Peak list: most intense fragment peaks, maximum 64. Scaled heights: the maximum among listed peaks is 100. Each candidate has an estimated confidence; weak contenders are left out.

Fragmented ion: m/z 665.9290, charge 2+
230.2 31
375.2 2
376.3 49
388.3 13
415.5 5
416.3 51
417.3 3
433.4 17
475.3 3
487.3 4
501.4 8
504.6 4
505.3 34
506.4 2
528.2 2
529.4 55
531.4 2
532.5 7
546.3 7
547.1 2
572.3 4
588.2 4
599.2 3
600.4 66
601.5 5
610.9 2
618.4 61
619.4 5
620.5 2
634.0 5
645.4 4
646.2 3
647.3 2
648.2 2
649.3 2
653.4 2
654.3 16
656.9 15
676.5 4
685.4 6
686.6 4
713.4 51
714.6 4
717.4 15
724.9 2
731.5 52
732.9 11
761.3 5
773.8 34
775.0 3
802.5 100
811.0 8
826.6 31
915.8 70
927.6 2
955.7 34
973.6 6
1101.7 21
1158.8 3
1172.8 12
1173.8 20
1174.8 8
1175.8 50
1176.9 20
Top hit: (tmt)-WLAILEK(tmt) (0.40) / (tmt)-WIALLEK(tmt) (0.40) / (tmt)-WIAILEK(tmt) (0.15)
I/L variants: identical fragment masses.
Ions assigned, taking the likeliest candidate: 376.3 (y1), 388.3 (a1), 416.3 (b1), 417.3 (b1 M+1), 487.3 (y2-H2O), 501.4 (a2), 505.3 (y2), 506.4 (y2 M+1), 529.4 (b2), 572.3 (a3), 600.4 (b3), 618.4 (y3), 619.4 (y3 M+1), 656.9 (p-H2O 2+), 713.4 (b4), 714.6 (b4 M+1), 731.5 (y4), 802.5 (y5), 826.6 (b5), 915.8 (y6), 927.6 (a6), 955.7 (b6)

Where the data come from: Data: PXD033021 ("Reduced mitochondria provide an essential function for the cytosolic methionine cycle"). The analysed material came from Paratrimastix pyriformis. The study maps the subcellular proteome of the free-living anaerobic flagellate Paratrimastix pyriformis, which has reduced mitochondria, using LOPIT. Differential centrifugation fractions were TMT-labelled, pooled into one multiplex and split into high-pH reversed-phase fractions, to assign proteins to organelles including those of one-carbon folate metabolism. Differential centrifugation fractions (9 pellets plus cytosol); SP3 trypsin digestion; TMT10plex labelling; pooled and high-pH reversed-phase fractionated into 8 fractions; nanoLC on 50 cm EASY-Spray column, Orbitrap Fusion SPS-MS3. Sample details: material: cells; tmt channels: differential centrifugation subcellular fractions (LOPIT). Cleaved with trypsin. The fragmentation method was CID, and the measurements were made on Orbitrap Fusion. Fragments were measured at unit resolution, so match them within 0.5 m/z.